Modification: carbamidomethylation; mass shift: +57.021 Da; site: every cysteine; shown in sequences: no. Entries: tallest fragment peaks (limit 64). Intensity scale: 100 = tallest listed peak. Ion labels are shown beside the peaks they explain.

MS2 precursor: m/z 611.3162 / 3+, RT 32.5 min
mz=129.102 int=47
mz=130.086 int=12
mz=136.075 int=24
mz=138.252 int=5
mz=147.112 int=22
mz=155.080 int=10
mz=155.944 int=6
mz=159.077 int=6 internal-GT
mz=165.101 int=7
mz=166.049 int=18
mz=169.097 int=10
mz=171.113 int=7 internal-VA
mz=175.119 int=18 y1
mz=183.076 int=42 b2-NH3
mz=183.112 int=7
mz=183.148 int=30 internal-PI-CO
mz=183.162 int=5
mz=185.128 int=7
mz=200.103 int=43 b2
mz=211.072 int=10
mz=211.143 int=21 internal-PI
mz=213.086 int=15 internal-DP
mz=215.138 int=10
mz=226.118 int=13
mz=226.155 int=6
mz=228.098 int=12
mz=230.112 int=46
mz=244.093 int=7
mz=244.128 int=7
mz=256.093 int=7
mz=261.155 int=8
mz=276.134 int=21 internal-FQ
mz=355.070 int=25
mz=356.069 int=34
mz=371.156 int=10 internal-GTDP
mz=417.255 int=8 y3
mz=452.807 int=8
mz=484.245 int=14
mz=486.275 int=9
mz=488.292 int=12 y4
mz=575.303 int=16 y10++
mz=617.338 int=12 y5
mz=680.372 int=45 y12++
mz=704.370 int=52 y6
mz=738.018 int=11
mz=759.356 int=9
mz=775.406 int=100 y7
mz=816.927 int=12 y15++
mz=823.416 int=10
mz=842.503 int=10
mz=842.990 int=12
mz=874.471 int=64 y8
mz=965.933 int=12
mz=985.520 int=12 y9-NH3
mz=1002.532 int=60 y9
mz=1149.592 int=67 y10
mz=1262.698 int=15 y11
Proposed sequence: AQGTDPIFQVASEANKR
Assignment confidence: 0.99
Modified residues: none
Elemental formula: C78H126N24O27
Monoisotopic mass: 1830.9224 Da
Matched intensity: 60%
Bonds covered: 12 of 16
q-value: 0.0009
Precursor neutral mass: 1830.927 Da
Order not shown by the fragments: A1-Q2, G3-D5, N15-K16

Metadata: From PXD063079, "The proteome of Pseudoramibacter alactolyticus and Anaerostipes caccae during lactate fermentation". The study covers Anaerostipes caccae and Pseudoramibacter alactolyticus. Recorded for this sample: material: cells; time: mid-exponential phase. The peptides come from proteins digested with trypsin. The instrument was Q Exactive, and the fragmentation method was HCD.